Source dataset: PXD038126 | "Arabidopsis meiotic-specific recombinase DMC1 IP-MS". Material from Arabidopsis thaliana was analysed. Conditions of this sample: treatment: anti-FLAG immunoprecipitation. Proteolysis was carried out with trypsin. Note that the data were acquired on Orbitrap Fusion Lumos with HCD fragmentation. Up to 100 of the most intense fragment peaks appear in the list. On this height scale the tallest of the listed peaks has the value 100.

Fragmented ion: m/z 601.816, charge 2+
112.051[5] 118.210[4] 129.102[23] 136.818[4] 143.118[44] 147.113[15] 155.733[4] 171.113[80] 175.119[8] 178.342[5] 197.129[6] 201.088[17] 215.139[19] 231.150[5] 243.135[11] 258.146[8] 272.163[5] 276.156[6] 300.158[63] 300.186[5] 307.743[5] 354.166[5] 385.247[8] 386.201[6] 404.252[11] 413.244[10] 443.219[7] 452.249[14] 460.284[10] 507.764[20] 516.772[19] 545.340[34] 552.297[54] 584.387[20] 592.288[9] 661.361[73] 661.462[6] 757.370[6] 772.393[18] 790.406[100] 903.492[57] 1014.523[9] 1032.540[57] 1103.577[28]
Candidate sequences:
- VAEIEGAEKEK (0.99)
Mods: none
Share of listed intensity explained: 82%
Bond coverage: 8 of 10
Taxon: Arabidopsis thaliana
Neutral mass: 1201.617 Da
Residues the ladder does not order: G6-E8
Identified fragments: [(129.10, "y(1)-18"), (143.12, "a(2)"), (147.11, "y(1)"), (171.11, "b(2)"), (201.09, "internal AE"), (243.14, "internal EI"), (258.15, "y(2)-18"), (272.16, "a(3)"), (276.16, "y(2)"), (300.16, "b(3)"), (385.25, "a(4)"), (404.25, "y(3)"), (413.24, "b(4)"), (443.22, "internal AEIE"), (452.25, "y(8)^2+"), (507.76, "y(9)-18^2+"), (516.77, "y(9)^2+"), (552.30, "y(10)^2+"), (661.36, "y(6)"), (772.39, "y(7)-18"), (790.41, "y(7)"), (903.49, "y(8)"), (1014.52, "y(9)-18"), (1032.54, "y(9)"), (1103.58, "y(10)")]